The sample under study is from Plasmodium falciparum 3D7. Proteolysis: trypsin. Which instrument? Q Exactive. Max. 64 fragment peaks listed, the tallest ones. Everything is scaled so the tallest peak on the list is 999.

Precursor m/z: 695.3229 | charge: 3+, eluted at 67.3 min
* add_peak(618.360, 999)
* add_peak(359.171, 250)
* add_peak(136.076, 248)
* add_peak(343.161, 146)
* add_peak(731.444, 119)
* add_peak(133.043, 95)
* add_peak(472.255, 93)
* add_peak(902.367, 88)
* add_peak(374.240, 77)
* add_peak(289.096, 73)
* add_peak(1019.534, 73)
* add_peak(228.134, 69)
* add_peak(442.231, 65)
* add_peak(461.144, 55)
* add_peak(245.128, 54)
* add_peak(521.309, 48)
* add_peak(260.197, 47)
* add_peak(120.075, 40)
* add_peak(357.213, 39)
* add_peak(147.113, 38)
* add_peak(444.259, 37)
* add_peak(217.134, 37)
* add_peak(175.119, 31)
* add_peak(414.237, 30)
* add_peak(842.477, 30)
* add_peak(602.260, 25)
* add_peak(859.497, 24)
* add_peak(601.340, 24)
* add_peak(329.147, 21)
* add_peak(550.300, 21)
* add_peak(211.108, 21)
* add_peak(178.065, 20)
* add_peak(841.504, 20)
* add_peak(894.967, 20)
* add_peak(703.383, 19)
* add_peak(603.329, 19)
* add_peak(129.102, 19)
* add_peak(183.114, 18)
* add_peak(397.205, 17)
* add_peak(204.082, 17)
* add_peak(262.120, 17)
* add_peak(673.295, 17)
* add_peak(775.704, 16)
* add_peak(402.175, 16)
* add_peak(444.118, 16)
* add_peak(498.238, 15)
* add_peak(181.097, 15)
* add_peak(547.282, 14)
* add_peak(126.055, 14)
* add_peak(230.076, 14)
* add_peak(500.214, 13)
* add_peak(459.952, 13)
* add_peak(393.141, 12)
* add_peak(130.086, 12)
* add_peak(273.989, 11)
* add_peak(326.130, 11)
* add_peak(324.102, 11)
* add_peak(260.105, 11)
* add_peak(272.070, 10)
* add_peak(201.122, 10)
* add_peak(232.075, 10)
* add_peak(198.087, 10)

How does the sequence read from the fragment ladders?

Precursor m/z 695.3229, charge 3+, neutral mass 2082.947 Da.

From a start of water plus a proton (19.018), the y ions read from the C-terminal end:
y1 147.113: +128.095 = K
y2 260.197: +113.084 = L/I
y3 374.240: +114.043 = N
y4 521.309: +147.069 = F
y5 618.360: +97.051 = P
y6 731.444: +113.084 = L/I
y7 859.497: +128.053 = Q
y8 1019.534: +160.037 = C(+57.02)
The whole peptide (MH+) lies 1064.42 above the last y ion, matching an unresolved gap

In the b series, reading runs from the N-terminus and begins at a proton (1.007):
b2 228.134: +227.127 = tentatively A + R, or L/I + N, or Q + V, order unknown
b3 343.161: +115.027 = D
b4 442.231: +99.070 = V
b5 602.260: +160.029 = C(+57.02)
b6 673.295: +71.035 = A
b8 902.367: +229.072 = tentatively D + N, order unknown

Joining the ladders at b 902.367 and y 1019.534: 163.06 = Y

Combined: <gap 227.127>DVC(cam)A<gap 229.072>YC(cam)QLPFNLK. These steps give only the mass of each gap. Each L may be isoleucine.

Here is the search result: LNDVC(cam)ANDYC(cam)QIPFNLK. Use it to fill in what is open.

Gap 227.127 -> LN (227.127)
Gap 229.072 -> ND (229.070)
The peptide's calculated mass is 2082.950 Da.

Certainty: 0.99
Peak annotations: y1-H2O (129.102), y1-NH3 (130.086), imm C(cam) (133.043), imm Y (136.076), y1 (147.113), int C(cam)A-CO (204.082), b2-NH3 (211.108), int PF-CO (217.134), b2 (228.134), int ND (230.076), int C(cam)A (232.075), int PF (245.128), int VC(cam) (260.105), y2 (260.197), int FN (262.120), int C(cam)Q (289.096), int YC(cam) (324.102), b3-NH3 (326.130), int NDV (329.147), b3 (343.161), y3-NH3 (357.213), int PFN (359.171), y3 (374.240), int NDY (393.141), a4 (414.237), b4 (442.231), int C(cam)AND (461.144), int IPFN (472.255), y4 (521.309), y5-NH3 (601.340), b5 (602.260), y5 (618.360), b6 (673.295), y6 (731.444), y7-NH3 (842.477), y7 (859.497), b8 (902.367), y8 (1019.534)